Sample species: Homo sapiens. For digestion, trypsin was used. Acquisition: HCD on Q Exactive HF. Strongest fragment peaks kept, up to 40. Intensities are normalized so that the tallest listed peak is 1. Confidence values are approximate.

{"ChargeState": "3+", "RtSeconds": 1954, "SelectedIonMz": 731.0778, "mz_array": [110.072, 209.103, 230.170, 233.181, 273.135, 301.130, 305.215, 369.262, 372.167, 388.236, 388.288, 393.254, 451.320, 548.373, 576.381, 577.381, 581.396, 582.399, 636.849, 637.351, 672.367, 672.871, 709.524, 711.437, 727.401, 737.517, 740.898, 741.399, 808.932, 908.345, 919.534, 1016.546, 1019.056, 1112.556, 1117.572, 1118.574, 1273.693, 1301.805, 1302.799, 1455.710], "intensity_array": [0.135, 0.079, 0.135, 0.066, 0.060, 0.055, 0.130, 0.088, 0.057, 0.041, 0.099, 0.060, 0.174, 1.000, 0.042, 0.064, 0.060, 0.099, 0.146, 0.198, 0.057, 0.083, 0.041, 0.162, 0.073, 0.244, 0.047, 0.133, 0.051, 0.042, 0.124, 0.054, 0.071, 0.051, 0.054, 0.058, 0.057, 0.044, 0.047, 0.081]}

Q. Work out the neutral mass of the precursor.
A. The neutral mass is 2190.212 Da, from (m/z − 1.00728) × 3.

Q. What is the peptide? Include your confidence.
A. [TMTpro]-K[TMTpro]PYC[Carbamidomethyl]N[Deamidated]AHYPK[TMTpro], 0.98

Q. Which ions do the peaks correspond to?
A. y2 at 548.373 | b1 at 737.517 | b5(2+) M+1 at 637.351 | y1 at 451.320 | y3 at 711.437 | b5(2+) at 636.849 | imm. H at 110.072 | tag ion at 305.215 | y5 at 919.534 | b1(2+) at 369.262 | b6(2+) M+1 at 672.871 | int(AH) at 209.103 | int(HY-28) at 273.135 | int(AHY) at 372.167 | b6(2+) at 672.367 | int(HY) at 301.130 | b7(2+) at 740.898 | a1 at 709.524

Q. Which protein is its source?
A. LIM and SH3 domain protein 1 (LASP1, Q14847), residues 50 to 59 (other genes whose proteins hold it: 1).

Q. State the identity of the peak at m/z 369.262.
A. m/z 369.262 corresponds to b1(2+), i.e. the first residue (K), charge 2+.

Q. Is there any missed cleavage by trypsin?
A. No missed cleavages.